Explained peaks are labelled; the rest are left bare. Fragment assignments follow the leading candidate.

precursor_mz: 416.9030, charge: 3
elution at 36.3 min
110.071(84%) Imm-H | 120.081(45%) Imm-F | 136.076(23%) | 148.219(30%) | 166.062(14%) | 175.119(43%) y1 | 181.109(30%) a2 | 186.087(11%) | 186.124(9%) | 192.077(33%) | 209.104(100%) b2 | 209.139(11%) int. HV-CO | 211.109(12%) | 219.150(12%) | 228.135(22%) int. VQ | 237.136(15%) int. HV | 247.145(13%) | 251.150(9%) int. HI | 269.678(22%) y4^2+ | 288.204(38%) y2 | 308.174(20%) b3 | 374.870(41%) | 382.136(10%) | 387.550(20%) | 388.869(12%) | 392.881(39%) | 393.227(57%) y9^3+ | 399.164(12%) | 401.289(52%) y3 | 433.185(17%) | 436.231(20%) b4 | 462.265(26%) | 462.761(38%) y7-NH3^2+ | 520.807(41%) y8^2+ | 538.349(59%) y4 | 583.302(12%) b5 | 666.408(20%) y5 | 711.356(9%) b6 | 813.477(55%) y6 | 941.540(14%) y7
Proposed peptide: AHVQFQHILR, secure
Chemical formula: C57H89N19O13; Theoretical neutral mass: 1247.6887 Da; Precursor mass error: -1.2 ppm; Bonds covered: 9 of 9; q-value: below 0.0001; Source protein: 40S ribosomal protein s18 (FGENESH: predicted gene_2.380, A0A061AEQ7); Location: 8-17; Cleavage: one end was not made by the enzyme; Order not fixed by the main ion series: none

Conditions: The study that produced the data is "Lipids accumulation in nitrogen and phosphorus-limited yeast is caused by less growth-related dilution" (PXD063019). Organisms in this study: Yarrowia lipolytica and Rhodotorula toruloides. Experimental condition: strain: IFO0880; material: cells; method: label-free data-dependent acquisition, Orbitrap Fusion Lumos. Proteolytic enzyme: trypsin. The technique used to fragment the peptides was HCD.